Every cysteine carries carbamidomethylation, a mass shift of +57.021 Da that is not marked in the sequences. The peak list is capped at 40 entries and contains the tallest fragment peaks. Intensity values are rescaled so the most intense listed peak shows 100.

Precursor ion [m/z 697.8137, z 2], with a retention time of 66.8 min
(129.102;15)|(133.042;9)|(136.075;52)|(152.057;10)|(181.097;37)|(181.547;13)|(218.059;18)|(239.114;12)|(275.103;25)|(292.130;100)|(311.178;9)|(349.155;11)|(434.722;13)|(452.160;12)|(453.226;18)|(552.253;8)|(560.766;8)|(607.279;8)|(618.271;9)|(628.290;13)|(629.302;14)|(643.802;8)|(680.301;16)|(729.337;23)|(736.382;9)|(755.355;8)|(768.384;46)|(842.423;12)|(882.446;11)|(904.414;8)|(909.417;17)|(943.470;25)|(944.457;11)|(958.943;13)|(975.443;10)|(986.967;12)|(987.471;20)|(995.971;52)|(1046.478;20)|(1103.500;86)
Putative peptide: YQCTLTHAAGCL
Confidence: very strong
Monoisotopic mass: 1393.6119 Da; Mass error: +0.7 ppm; Intensity explained: 54%; Backbone bonds with an ion: 8 of 11; Protein: Lymphocyte cytosolic protein 2 (Lcp2, Q60787); Observed mass: 1393.613 Da
Assigned peaks:
| m/z | ion |
|---|---|
| 133.04 | Imm-C(cam) |
| 136.08 | Imm-Y |
| 218.06 | int GC |
| 239.11 | int TH |
| 275.10 | b2-NH3 |
| 292.13 | b2 |
| 349.16 | y3 |
| 452.16 | b3 |
| 552.25 | b10 2+ |
| 607.28 | y11-H2O 2+ |
| 628.29 | y6 |
| 729.34 | y7 |
| 842.42 | y8 |
| 943.47 | y9 |
| 975.44 | b8 |
| 1046.48 | b9 |
| 1103.50 | b10 |

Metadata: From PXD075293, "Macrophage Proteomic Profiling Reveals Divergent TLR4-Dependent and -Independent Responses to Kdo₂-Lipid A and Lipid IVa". Sample from Mus musculus. Digestion was done with trypsin. The fragmentation method was HCD, and the measurements were made on LTQ Orbitrap Elite.